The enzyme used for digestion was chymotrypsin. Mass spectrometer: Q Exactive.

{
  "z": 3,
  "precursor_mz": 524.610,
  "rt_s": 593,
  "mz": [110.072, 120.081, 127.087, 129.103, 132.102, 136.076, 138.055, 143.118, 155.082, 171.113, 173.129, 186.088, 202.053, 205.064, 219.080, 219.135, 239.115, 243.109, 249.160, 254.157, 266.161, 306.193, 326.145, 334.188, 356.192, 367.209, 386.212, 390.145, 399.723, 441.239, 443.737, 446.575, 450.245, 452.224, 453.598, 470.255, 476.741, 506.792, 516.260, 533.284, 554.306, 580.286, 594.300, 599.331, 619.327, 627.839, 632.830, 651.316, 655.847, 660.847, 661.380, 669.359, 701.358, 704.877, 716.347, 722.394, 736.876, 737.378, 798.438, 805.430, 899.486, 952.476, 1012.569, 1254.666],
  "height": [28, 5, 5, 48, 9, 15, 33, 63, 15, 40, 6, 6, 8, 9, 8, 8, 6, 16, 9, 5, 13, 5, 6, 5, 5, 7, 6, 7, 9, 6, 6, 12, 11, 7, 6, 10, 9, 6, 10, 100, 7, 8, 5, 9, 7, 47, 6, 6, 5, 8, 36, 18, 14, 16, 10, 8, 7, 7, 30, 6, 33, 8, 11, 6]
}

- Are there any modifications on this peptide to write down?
  Yes. To report: oxidation on M3.

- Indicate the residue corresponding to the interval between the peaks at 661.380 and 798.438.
  Gap 137.058: histidine (H), residue mass 137.059.

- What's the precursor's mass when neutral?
  1570.808 Da, which is the difference m/z − 1.00728 multiplied by 3.

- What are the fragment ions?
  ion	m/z
y4	533.284
y5	661.380
y6	798.438
y6^2	399.723
y7	899.486
y7^2	450.245
y8	1012.569
y8^2	506.792
y10^2	599.331
y11	1254.666
y11^2	627.839
y12^2	701.358
y13^2	736.876
b2	171.113
y4-17	516.260
y7-18^2	441.239
y11-17^2	619.327
y12-64^2	669.359
y13-64^2	704.877
a2	143.118
internal-GQ	186.088
internal-M[Oxidation]G	205.064
internal-AM[Oxidation]	219.080
internal-TH	239.115
internal-GGQ	243.109
internal-HK	266.161
internal-GGQI	356.192
internal-THK	367.209
internal-M[Oxidation]GGQ	390.145
imm(H)	110.072
imm(F)	120.081
y13^2 M+1	737.378

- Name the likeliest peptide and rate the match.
  VAM[Oxidation]GGQITHKPRNF (99%)

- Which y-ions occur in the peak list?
  y4, y5, y6, y7, y8, y10, y11, y12 and y13.

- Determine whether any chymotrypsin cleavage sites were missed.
  Missed sites: 0.

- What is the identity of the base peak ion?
  Identity of m/z 533.284: y4 - the last 4 residues (PRNF), charge 1+.